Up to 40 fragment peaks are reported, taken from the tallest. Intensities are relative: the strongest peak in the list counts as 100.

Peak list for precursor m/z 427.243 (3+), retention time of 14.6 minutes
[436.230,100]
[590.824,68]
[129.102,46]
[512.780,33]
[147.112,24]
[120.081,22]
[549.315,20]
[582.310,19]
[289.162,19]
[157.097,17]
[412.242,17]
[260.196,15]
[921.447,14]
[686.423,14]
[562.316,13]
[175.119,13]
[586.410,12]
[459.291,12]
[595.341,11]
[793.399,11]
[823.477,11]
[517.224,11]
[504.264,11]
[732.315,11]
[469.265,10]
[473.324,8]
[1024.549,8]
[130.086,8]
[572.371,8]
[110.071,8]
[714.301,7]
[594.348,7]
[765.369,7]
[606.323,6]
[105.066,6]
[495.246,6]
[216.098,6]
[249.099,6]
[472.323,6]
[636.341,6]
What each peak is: 147.112 = y1; 260.196 = y2; 459.291 = y4; 572.371 = y5; 686.423 = y6; 823.477 = y7; 412.242 = y7^2+; 469.265 = y8^2+; 1024.549 = y9; 512.780 = y9^2+; 562.316 = y10^2+; 590.824 = y11^2+; 157.097 = b2; 130.086 = y1-17; 504.264 = y9-17^2+; 582.310 = y11-17^2+; 129.102 = a2; 110.071 = imm(H)
Candidate: VGVSNHNLAQIK, probability 99%
Molecular formula: C55H94N18O17
Theoretical neutral mass: 1278.7044 Da
Matched intensity: 52%
Source protein: Aldo/keto reductase (Amuc_1807, B2UN14)
Protein positions: 140-151
Precursor neutral mass: 1278.707 Da
Order not shown by the fragments: A9-Q10
Likely co-fragmented peptide: SQKEDGSIFNR, 3+, precursor 427.55. Ions: 175.119 = y1; 216.098 = b2; 289.162 = y2; 436.230 = y3; 549.315 = y4; 636.341 = y5; 732.315 = b7

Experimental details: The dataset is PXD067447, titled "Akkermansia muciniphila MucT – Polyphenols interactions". The sample originates from Akkermansia muciniphila ATCC BAA-835. The sample: strain: MucT (ATCC BAA-835); material: cells; medium: basal medium; treatment: vehicle control; time: 21 h. Protease: trypsin. The spectra come from Orbitrap Exploris 480, and fragmentation was by HCD.